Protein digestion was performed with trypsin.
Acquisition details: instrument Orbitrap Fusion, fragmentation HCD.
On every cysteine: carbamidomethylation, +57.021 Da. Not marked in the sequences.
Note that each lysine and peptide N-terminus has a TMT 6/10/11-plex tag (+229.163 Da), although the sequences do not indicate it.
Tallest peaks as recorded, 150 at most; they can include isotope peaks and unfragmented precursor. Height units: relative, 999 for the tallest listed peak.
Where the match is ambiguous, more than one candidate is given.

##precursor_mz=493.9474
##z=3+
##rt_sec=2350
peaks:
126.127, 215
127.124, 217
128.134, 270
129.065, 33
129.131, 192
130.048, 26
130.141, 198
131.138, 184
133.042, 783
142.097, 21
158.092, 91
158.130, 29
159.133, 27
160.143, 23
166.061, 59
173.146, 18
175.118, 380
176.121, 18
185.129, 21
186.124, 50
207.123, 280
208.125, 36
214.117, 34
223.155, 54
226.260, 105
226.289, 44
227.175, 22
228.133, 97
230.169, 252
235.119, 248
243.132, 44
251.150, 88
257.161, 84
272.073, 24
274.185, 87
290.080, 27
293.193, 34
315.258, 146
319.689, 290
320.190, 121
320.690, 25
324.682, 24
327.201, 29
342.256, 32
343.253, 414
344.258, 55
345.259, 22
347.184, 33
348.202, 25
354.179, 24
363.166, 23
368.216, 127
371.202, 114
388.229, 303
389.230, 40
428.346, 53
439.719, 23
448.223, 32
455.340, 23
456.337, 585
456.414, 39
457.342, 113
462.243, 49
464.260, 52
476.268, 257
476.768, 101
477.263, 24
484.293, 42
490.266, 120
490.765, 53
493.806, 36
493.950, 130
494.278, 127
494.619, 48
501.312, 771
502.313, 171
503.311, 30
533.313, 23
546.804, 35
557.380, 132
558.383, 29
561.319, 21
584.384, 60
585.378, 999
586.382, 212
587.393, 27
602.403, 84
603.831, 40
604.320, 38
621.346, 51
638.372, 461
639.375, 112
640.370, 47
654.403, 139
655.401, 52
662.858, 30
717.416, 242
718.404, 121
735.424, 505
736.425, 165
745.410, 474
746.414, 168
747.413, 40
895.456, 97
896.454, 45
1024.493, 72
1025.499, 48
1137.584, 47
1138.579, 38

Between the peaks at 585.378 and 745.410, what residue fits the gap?
With a residue mass of 160.031, cysteine (C) with carbamidomethylation matches the gap of 160.032.

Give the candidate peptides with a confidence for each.
LLECPHLNVR (confidence 0.99)

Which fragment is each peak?
175.118 y1, 274.185 y2, 388.229 y3, 501.312 y4, 638.372 y5, 319.689 y5^2+, 735.424 y6, 368.216 y6^2+, 895.456 y7, 1024.493 y8, 1137.584 y9, 343.253 b1, 456.337 b2, 585.378 b3, 745.410 b4, 490.266 b6^2+, 546.804 b7^2+, 603.831 b8^2+, 158.092 y1-NH3, 257.161 y2-NH3, 371.202 y3-NH3, 621.346 y5-NH3, 439.719 y7-NH3^2+, 315.258 a1, 428.346 a2, 557.380 a3, 717.416 a4, 493.950 precursor^3+, 186.124 int. NV-CO, 207.123 int. PH-CO, 214.117 int. NV, 223.155 int. HL-CO, 228.133 int. LN, 235.119 int. PH, 243.132 int. LE, 251.150 int. HL, 290.080 int. EC, 327.201 int. LNV, 348.202 int. PHL, 462.243 int. PHLN, 464.260 int. HLNV, 133.042 Imm-C(cam), 230.169 whole tag, 126.127 tag reporter, 127.124 tag reporter, 128.134 tag reporter, 129.131 tag reporter, 130.141 tag reporter, 131.138 tag reporter, 176.121 y1 isotope, 208.125 int. PH-CO isotope, 320.190 y5^2+ isotope, 320.690 y5^2+ 2nd isotope, 344.258 b1 isotope, 345.259 b1 2nd isotope, 389.230 y3 isotope, 457.342 b2 isotope, 490.765 b6^2+ isotope, 502.313 y4 isotope, 558.383 a3 isotope, 586.382 b3 isotope, 639.375 y5 isotope, 736.425 y6 isotope, 746.414 b4 isotope, 747.413 b4 2nd isotope, 896.454 y7 isotope, 1025.499 y8 isotope, 1138.579 y9 isotope

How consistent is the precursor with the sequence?
By calculation the m/z is 493.9483, which means an error of -1.8 ppm.

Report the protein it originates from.
Importin-4 (IPO4, Q8TEX9), residues 705 to 714.